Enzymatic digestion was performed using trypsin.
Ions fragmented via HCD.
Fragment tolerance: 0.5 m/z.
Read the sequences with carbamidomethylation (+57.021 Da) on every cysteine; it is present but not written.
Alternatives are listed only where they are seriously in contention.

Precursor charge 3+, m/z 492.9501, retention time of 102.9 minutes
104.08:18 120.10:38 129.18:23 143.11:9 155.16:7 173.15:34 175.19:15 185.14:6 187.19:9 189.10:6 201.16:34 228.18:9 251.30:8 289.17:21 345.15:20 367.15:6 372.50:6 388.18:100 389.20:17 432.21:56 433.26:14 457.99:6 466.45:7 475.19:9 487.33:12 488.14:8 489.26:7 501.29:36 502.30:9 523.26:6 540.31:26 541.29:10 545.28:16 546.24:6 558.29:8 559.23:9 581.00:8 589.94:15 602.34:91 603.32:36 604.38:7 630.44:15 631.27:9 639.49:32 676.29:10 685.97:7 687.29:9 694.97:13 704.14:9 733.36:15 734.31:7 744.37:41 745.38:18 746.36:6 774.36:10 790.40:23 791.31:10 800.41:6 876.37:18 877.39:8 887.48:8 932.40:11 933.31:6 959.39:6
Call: not identified
Neutral mass: 1475.828 Da